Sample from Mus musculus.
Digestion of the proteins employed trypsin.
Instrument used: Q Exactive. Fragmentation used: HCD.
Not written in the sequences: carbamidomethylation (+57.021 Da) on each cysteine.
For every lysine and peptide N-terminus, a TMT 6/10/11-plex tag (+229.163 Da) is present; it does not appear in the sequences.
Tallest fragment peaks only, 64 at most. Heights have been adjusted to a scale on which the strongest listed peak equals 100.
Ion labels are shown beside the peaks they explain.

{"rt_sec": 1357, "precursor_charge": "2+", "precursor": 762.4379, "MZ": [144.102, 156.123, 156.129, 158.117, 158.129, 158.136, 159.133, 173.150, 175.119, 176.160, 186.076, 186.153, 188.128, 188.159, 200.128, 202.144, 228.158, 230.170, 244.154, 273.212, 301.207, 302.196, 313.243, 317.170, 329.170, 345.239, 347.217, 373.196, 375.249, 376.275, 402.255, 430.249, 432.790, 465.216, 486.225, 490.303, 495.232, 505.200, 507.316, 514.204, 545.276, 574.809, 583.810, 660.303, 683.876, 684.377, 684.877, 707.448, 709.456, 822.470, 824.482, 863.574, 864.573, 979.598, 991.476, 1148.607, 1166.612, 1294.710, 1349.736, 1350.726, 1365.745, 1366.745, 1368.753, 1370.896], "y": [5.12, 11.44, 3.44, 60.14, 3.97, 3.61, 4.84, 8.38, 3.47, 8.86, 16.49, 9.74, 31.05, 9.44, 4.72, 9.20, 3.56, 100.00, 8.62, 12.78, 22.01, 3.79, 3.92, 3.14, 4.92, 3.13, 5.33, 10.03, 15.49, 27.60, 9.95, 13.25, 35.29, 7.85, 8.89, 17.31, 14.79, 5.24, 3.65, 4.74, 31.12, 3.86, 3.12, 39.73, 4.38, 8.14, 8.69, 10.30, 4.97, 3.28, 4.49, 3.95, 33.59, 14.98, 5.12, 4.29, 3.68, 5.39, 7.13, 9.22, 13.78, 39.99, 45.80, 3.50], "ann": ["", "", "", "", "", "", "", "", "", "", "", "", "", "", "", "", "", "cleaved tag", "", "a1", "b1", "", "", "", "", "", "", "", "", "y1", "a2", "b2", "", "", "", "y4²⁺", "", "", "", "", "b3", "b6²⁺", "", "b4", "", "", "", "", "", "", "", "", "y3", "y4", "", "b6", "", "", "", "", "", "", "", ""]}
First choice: AEDDMKK
Estimated probability: 95%
Chemical formula: C57[13C]12H117N12[15N]3O20S | Precursor mass error: -1.4 ppm | Intensity explained: 39% | Bond coverage: 5 of 6 | Measured neutral mass: 1522.861 Da | Residues the ladder does not order: M5-K6